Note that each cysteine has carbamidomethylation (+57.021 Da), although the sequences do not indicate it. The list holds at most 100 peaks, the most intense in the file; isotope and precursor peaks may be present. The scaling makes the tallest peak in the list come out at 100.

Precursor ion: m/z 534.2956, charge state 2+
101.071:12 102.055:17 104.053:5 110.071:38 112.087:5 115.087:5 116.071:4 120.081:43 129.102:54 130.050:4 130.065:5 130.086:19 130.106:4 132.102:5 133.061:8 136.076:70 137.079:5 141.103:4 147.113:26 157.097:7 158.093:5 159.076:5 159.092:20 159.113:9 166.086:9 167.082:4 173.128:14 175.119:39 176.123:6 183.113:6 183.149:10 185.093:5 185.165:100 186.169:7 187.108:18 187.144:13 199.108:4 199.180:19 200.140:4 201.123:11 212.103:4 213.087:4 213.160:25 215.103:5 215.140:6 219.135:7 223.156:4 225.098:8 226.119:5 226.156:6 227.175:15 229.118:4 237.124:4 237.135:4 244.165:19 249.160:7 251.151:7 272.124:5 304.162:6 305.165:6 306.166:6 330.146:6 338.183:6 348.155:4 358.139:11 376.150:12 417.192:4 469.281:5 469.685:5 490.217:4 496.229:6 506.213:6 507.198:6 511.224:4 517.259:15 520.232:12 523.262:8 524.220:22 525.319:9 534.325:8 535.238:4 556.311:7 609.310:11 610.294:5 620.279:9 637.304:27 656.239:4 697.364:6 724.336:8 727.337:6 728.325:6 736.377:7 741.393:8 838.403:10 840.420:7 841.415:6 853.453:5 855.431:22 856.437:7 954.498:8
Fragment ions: 132.10 [y1 +L] | 219.14 [y2 +S] | 469.28 [y4 +HI] | 556.31 [y5 +S] | 741.39 [y7 +GQ] | 855.43 [y8 +N] | 954.50 [y9 +V] | 213.16 [b2 +LV] | 736.38 [b7] | 201.12 [y2-18] | 838.40 [y8-17] | 185.17 [a2] | 338.18 [internal-SHI] | 101.07 [imm Q] | 110.07 [imm H] | 186.17 [a2 13C] | 856.44 [y8 13C]
Likeliest peptide: LVNGQSHISL (fairly high, 95%)
PTMs: none
Chemical formula: C46H78N14O15
Calculated mass: 1066.5771 Da
Neutral mass: 1066.577 Da
Cleavage: one end was not made by the enzyme

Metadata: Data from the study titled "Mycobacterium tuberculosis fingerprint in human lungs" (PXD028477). Species in the dataset: Homo sapiens and Mycobacterium tuberculosis H37Rv. Sample details: material: exhaled breath condensate; extract: total protein, trypsin digest. Digestion of the proteins employed trypsin. The data come from Q Exactive HF-X.